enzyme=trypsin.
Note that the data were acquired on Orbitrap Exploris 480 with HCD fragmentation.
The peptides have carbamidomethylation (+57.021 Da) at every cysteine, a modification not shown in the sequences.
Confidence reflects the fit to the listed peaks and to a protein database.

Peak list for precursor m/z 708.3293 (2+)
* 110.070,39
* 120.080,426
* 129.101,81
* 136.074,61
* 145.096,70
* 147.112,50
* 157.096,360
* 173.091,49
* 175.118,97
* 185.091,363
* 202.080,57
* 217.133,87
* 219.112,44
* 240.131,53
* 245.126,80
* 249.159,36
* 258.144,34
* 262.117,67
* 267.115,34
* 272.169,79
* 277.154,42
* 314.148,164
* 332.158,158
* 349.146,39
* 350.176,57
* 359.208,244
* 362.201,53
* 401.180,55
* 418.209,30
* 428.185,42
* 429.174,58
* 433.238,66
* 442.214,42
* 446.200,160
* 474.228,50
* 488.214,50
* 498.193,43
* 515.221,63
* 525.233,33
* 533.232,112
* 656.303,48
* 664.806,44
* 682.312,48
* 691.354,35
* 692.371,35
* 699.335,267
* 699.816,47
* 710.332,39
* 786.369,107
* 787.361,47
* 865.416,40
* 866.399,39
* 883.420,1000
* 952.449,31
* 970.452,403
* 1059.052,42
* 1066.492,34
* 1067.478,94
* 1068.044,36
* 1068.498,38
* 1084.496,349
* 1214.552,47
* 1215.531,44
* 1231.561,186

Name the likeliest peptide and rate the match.
* SPFNSPSPQDSPR, probability 0.99

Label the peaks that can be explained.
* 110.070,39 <none>
* 120.080,426 <imm F>
* 129.101,81 <none>
* 136.074,61 <none>
* 145.096,70 <none>
* 147.112,50 <none>
* 157.096,360 <a2>
* 173.091,49 <none>
* 175.118,97 <y1>
* 185.091,363 <b2>
* 202.080,57 <int NS>
* 217.133,87 <int PF-CO>
* 219.112,44 <none>
* 240.131,53 <none>
* 245.126,80 <int PF>
* 249.159,36 <none>
* 258.144,34 <none>
* 262.117,67 <int FN>
* 267.115,34 <none>
* 272.169,79 <y2>
* 277.154,42 <none>
* 314.148,164 <b3-H2O>
* 332.158,158 <b3>
* 349.146,39 <int FNS>
* 350.176,57 <y6²⁺>
* 359.208,244 <none>
* 362.201,53 <none>
* 401.180,55 <none>
* 418.209,30 <none>
* 428.185,42 <none>
* 429.174,58 <b4-NH3>
* 433.238,66 <none>
* 442.214,42 <y8²⁺>
* 446.200,160 <b4>
* 474.228,50 <y4>
* 488.214,50 <none>
* 498.193,43 <none>
* 515.221,63 <b5-H2O>
* 525.233,33 <none>
* 533.232,112 <b5>
* 656.303,48 <y12-NH3²⁺>
* 664.806,44 <y12²⁺>
* 682.312,48 <y6-NH3>
* 691.354,35 <none>
* 692.371,35 <none>
* 699.335,267 <y6>
* 699.816,47 <prec-NH3²⁺>
* 710.332,39 <none>
* 786.369,107 <y7>
* 787.361,47 <none>
* 865.416,40 <y8-H2O>
* 866.399,39 <y8-NH3>
* 883.420,1000 <y8>
* 952.449,31 <y9-H2O>
* 970.452,403 <y9>
* 1059.052,42 <none>
* 1066.492,34 <y10-H2O>
* 1067.478,94 <none>
* 1068.044,36 <none>
* 1068.498,38 <none>
* 1084.496,349 <y10>
* 1214.552,47 <none>
* 1215.531,44 <none>
* 1231.561,186 <y11>

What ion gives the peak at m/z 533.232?
That peak, m/z 533.232, is b5: the first 5 residues (SPFNS), charge 1+.

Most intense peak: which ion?
That peak, m/z 883.420, is y8: the last 8 residues (PSPQDSPR), charge 1+.

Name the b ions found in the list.
b2, b3, b4 and b5.

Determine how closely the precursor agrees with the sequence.
The expected m/z is 708.3311, making the error -2.6 ppm.